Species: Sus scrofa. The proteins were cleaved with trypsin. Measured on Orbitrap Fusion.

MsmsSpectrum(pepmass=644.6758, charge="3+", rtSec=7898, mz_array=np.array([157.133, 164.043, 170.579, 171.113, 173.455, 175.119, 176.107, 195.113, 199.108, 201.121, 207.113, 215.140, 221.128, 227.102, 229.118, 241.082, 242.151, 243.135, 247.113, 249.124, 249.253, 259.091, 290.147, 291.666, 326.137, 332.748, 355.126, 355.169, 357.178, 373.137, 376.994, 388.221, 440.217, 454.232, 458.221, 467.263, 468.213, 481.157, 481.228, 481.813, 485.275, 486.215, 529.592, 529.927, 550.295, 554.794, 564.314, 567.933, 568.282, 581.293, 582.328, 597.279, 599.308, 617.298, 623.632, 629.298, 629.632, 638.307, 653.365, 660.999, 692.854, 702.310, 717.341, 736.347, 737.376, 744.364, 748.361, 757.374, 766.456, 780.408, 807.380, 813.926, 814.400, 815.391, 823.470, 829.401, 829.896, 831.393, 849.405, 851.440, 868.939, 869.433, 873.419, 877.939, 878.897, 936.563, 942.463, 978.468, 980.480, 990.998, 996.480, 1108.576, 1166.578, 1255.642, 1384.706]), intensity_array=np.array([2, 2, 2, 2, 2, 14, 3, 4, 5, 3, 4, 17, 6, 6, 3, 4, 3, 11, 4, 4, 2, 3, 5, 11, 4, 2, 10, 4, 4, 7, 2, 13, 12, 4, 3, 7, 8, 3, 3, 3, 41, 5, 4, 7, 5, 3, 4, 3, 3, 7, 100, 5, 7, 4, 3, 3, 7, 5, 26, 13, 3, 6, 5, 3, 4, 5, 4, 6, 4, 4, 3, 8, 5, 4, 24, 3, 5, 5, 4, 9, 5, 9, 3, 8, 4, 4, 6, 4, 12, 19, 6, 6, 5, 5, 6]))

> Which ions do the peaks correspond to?
171.113 is int. LG; 195.113 is int. PP; 241.082 is b2-H2O+; 242.151 is int. GLA; 259.091 is b2+; 291.666 is y6++; 355.126 is b3-H2O+; 357.178 is int. ENI; 373.137 is b3+; 388.221 is y4+; 467.263 is y5-H2O+; 468.213 is b4-H2O+; 485.275 is y5+; 486.215 is b4+; 564.314 is y6-H2O+; 581.293 is b5-H2O+; 582.328 is y6+; 599.308 is b5+; 653.365 is y7+; 744.364 is b6-H2O+; 766.456 is y8+; 823.470 is y9+; 831.393 is b7-H2O+; 849.405 is b7+; 936.563 is y10+; 978.468 is b8-H2O+; 996.480 is b8+; 1166.578 is b10+

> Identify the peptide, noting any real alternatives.
- EENIIYSFLGLAPPPGSK	high, 99%

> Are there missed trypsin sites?
Missed cleavages: none.